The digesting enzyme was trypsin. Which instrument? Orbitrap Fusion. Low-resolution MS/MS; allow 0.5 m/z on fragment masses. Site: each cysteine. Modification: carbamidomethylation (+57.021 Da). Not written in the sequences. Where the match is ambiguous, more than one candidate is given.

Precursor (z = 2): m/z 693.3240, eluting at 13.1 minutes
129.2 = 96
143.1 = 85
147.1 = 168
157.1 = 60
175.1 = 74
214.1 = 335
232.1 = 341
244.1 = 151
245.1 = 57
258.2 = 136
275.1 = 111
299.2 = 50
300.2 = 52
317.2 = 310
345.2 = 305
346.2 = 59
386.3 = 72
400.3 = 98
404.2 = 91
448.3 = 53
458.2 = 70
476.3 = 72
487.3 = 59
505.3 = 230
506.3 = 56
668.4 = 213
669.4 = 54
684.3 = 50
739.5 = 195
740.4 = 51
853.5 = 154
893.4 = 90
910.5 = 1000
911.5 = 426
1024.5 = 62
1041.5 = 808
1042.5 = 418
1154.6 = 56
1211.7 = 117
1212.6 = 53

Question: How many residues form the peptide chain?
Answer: 13 residues in total.

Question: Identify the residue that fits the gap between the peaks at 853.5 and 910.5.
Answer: The gap comes to 57.0. The residue that fits is glycine (G), residue mass 57.0.

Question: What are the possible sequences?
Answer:
#1 SSGLMGNAYTEQK | high, 99%

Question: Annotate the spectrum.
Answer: 129.2: y1-H2O, 147.1: a2 or y1, 157.1: b2-H2O, 175.1: b2, 214.1: b3-H2O, 232.1: b3, 258.2: y2-NH3, 275.1: y2, 317.2: a4, 345.2: b4, 386.3: y3-H2O, 404.2: y3, 448.3: a5, 458.2: b5-H2O, 476.3: b5, 487.3: y4-H2O, 505.3: y4, 506.3: y4 M+1, 668.4: y5, 669.4: y5 M+1, 684.3: parent-H2O++, 739.5: y6, 740.4: y6 M+1, 853.5: y7, 893.4: y8-NH3, 910.5: y8, 911.5: y8 M+1, 1024.5: y9-NH3, 1041.5: y9, 1042.5: y9 M+1, 1154.6: y10, 1211.7: y11, 1212.6: y11 M+1